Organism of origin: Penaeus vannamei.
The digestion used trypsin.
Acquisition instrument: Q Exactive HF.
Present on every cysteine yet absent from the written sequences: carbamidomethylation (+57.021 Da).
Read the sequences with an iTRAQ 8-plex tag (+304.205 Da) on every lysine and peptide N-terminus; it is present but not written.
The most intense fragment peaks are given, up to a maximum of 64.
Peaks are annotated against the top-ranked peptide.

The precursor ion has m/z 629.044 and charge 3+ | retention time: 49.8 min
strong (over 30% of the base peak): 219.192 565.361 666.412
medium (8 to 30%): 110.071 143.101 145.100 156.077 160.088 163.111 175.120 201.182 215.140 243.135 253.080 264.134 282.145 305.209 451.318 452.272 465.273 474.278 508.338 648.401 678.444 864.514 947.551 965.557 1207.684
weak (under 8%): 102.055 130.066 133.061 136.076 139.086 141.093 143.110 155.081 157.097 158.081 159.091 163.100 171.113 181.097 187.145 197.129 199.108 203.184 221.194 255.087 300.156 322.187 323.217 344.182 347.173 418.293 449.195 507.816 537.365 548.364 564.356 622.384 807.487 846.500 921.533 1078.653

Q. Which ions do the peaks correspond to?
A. 451.32 [y(1)], 508.34 [y(2)], 678.44 [y(4)], 807.49 [y(5)], 565.36 [b(2)], 666.41 [b(3)], 864.51 [b(5)], 965.56 [b(6)], 1078.65 [b(7)], 1207.68 [b(8)], 452.27 [y(6)-NH3²⁺], 648.40 [b(3)-H2O], 846.50 [b(5)-H2O], 947.55 [b(6)-H2O], 537.37 [a(2)], 171.11 [internal LG], 181.10 [internal TP-H2O], 187.15 [internal LT-CO], 197.13 [internal LT-H2O], 199.11 [internal TP], 215.14 [internal LT], 243.14 [internal LE], 282.15 [internal TPT-H2O], 300.16 [internal TPT], 344.18 [internal TLE], 102.06 [imm. E]

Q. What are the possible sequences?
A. FLTPTTLELGGK (0.99)